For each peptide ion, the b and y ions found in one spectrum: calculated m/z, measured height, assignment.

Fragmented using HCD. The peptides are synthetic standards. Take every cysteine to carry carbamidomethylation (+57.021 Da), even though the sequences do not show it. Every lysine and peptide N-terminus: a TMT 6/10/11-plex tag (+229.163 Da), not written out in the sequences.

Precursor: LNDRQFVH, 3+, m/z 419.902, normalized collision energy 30
156.0768|999 [y1]
255.1452|40 [y2]
343.2543|60 [b1]
343.6903|60 [y5^2+]
364.7163|180 [b4^2+]
428.7455|290 [b5^2+]
457.2972|20 [b2]
502.2798|619 [b6^2+]
551.8140|460 [b7^2+]
572.3242|140 [b3]
1003.5522|50 [b6]

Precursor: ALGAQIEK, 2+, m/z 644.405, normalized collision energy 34
301.2073|999 [b1]
376.2757|759 [y1]
414.2914|719 [b2]
471.3128|390 [b3]
494.3055|20 [y7^2+]
505.3183|539 [y2]
542.3500|440 [b4]
618.4024|430 [y3]
670.4086|649 [b5]
746.4610|310 [y4]
783.4926|350 [b6]
817.4981|270 [y5]
874.5195|859 [y6]
912.5352|420 [b7]
987.6036|719 [y7]

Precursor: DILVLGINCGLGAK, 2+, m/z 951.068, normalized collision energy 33
345.1971|529 [b1]
376.2757|410 [y1]
447.3128|140 [y2]
458.2812|569 [b2]
504.3343|440 [y3]
571.3653|919 [b3]
616.3552|10 [y10^2+]
617.4184|80 [y4]
670.4337|999 [b4]
674.4398|190 [y5]
783.5178|539 [b5]
834.4705|160 [y6]
840.5392|300 [b6]
948.5134|350 [y7]
953.6233|180 [b7]
1061.5975|80 [y8]
1067.6663|60 [b8]
1118.6189|440 [y9]
1227.6969|30 [b9]
1231.7030|330 [y10]
1284.7184|20 [b10]
1330.7714|130 [y11]
1397.8024|40 [b11]
1443.8555|70 [y12]
1454.8239|20 [b12]
1525.8610|20 [b13]
1556.9396|30 [y13]

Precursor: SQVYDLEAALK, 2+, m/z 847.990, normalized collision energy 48
317.2022|699 [b1]
376.2757|410 [y1]
445.2608|999 [b2]
489.3598|170 [y2]
544.3292|330 [b3]
560.3969|100 [y3]
631.4340|100 [y4]
707.3926|110 [b4]
760.4766|40 [y5]
822.4195|579 [b5]
873.5607|10 [y6]
935.5035|90 [b6]
1064.5461|90 [b7]
1135.5833|30 [b8]
1206.6204|10 [b9]

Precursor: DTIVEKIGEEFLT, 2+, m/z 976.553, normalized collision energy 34
345.1971|340 [b1]
446.2448|200 [b2]
559.3289|220 [b3]
572.8525|240 [b6^2+]
629.3946|280 [b7^2+]
657.9053|140 [b8^2+]
658.3973|270 [b4]
722.4266|360 [b9^2+]
786.9479|889 [b10^2+]
787.4399|999 [b5]
804.4583|40 [y12^2+]
860.4821|569 [b11^2+]
917.0241|370 [b12^2+]
1144.6978|30 [b6]
1165.6666|70 [y8]
1294.7092|50 [y9]
1393.7776|40 [y10]

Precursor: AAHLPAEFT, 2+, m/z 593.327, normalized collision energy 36
120.0655|40 [y1]
267.1339|90 [y2]
301.2073|90 [b1]
311.6974|450 [b4^2+]
360.2237|210 [b5^2+]
372.2444|340 [b2]
395.7423|310 [b6^2+]
460.2636|180 [b7^2+]
509.3033|999 [b3]
564.2664|40 [y5]
622.3874|509 [b4]
790.4773|20 [b6]
919.5199|30 [b7]

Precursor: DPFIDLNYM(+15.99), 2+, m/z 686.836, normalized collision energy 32
166.0532|370 [y1]
329.1166|370 [y2]
345.1971|190 [b1]
442.2499|30 [b2]
443.1595|30 [y3]
589.3184|300 [b3]
702.4024|280 [b4]
817.4293|999 [b5]
930.5134|320 [b6]
1044.5563|619 [b7]
1207.6196|90 [b8]

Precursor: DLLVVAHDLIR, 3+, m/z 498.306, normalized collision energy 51
175.1190|290 [y1]
288.2030|40 [y2]
327.1901|30 [y5^2+]
345.1971|999 [b1]
401.2871|200 [y3]
458.2812|919 [b2]
516.3140|150 [y4]
571.3653|639 [b3]
653.3729|30 [y5]
670.4337|140 [b4]
724.4100|50 [y6]
769.5021|20 [b5]
823.4785|20 [y7]